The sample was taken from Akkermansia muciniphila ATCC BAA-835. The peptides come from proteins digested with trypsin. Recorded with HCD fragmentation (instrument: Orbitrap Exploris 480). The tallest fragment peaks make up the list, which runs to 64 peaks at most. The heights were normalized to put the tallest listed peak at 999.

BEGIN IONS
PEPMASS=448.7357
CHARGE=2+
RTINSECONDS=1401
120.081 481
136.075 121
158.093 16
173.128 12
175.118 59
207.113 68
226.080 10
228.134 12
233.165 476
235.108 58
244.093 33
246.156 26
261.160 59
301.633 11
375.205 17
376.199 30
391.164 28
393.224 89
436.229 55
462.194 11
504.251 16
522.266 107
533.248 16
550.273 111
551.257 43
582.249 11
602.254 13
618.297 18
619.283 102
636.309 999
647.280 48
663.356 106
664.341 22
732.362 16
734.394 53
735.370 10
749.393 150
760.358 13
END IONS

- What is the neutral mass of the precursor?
  It is 895.457 Da, since (m/z − 1.00728) × 2 gives that value.

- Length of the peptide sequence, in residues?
  Peptide length = 7 residues.

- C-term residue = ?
  Arginine, R.

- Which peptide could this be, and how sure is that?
  FINEFAR
Reliability: very strong, 99%

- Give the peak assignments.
  - y1, 175.118
- y2, 246.156
- y3, 393.224
- y4, 522.266
- y5, 636.309
- y6, 749.393
- b2, 261.160
- b3, 375.205
- y1-NH3, 158.093
- y3-NH3, 376.199
- y5-H2O, 618.297
- y5-NH3, 619.283
- y6-NH3, 732.362
- a2, 233.165
- internal NE-H2O, 226.080
- internal IN, 228.134
- internal NE, 244.093
- immonium F, 120.081
Probable co-eluting peptide: YAINGFGR, 2+, precursor 449.23. Ions: b2 235.108, y4 436.229, y5 550.273, y6 663.356, y7 734.394